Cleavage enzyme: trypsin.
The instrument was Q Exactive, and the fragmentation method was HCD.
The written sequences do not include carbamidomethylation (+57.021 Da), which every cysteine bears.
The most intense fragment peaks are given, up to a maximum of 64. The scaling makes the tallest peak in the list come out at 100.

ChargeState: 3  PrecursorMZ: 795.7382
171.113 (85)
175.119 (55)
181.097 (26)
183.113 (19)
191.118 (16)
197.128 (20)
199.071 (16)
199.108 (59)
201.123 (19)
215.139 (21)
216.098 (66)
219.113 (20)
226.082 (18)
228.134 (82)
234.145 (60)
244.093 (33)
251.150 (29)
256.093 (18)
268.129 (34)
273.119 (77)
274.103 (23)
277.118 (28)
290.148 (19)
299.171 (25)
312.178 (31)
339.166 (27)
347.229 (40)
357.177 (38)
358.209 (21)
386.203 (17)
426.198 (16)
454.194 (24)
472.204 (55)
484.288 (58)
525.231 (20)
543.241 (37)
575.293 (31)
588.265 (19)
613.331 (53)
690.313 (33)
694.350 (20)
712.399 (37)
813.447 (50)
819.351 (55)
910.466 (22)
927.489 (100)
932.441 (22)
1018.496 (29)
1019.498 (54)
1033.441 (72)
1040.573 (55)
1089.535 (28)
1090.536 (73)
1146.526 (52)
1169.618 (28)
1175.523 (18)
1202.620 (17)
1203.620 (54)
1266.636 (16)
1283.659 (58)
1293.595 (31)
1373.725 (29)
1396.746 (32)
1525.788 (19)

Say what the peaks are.
234.15 y2 +SK; 347.23 y3 +L; 484.29 y4 +H; 613.33 y5 +E; 712.40 y6 +V; 813.45 y7 +T; 927.49 y8 +N; 1040.57 y9 +L; 1169.62 y10 +E; 1283.66 y11 +N; 1396.75 y12 +L; 1525.79 y13 +E; 171.11 b2 +GL; 910.47 y8-NH3; 1266.64 y11-NH3; 256.09 internal SAD-H2O; 274.10 internal SAD; 339.17 internal ELN-H2O; 357.18 internal ELN; 472.20 internal PTSAD; 543.24 internal PTSADA

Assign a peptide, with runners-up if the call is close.
  GLPTSADAFELNELNTVEHLSK - firm, 99%